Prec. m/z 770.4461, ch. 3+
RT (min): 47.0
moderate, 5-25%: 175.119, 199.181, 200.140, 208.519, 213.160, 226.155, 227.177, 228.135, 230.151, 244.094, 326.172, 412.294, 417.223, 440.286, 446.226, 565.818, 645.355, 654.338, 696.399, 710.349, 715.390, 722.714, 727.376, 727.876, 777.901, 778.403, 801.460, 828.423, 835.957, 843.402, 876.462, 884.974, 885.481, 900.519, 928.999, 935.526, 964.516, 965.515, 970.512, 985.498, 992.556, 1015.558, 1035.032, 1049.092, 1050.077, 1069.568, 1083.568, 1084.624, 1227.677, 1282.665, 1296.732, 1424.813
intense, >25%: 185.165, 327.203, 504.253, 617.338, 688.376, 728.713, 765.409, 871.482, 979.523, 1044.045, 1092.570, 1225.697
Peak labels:
175.119,y1
417.223,y4
504.253,y5
617.338,y6
688.376,y7
801.460,y8
900.519,y9
1015.558,y10
1225.697,y12
1296.732,y13
1424.813,y14
935.526,y19^2
1049.092,y21^2
213.160,b2
327.203,b3
440.286,b4
715.390,b7
1084.624,b11
696.399,b14-H2O^2
185.165,a2
412.294,a4
326.172,internal-PID
What it could be:
1. IVNITSSAVKAPIDVLALSNGAR - 99%
Precursor mass error: +2.2 ppm | Explained intensity: 39% | Backbone bonds with an ion: 15 of 22 | Measured neutral mass: 2308.316 Da | Order taken from the database: I1-V2, T5-S7, A8-V9, P12-I13, N20-A22

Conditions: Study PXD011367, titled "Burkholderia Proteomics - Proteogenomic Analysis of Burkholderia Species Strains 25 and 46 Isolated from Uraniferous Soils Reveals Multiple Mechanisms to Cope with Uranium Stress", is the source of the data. Sampled organism(s): Burkholderia sp. H5.7(2011). Digested with trypsin. The experiment used Q Exactive as its mass spectrometer.